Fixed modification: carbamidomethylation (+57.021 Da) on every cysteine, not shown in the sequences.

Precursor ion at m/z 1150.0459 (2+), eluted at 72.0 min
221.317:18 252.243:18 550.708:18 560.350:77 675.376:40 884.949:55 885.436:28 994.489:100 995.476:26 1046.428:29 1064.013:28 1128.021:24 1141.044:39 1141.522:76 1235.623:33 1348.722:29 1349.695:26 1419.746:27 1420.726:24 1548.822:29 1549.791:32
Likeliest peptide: TAENDGYEAIQLGFDDKREK [90%]
Modifications: none | Formula: C98H151N27O37 | Theoretical neutral mass: 2298.0764 Da | Explained intensity: 73% | Bond coverage: 9 of 19 | Precursor neutral mass: 2298.077 Da
Fragment assignments:
221.317 18 unassigned
252.243 18 unassigned
550.708 18 unassigned
560.350 77 y(4)
675.376 40 y(5)
884.949 55 y(15)++
885.436 28 unassigned
994.489 100 y(8)
995.476 26 unassigned
1046.428 29 b(10)-H2O
1064.013 28 y(18)++
1128.021 24 unassigned
1141.044 39 precursor-H2O++
1141.522 76 precursor-NH3++
1235.623 33 y(10)
1348.722 29 y(11)
1349.695 26 unassigned
1419.746 27 y(12)
1420.726 24 unassigned
1548.822 29 y(13)
1549.791 32 unassigned

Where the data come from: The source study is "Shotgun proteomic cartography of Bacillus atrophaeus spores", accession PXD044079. Sample origin: Bacillus atrophaeus ATCC 9372. Sample conditions: strain: ATCC 9372; material: spores; extract: SDS-PAGE single band, trypsin digest. Cleavage enzyme: trypsin. MS instrument: Q Exactive HF.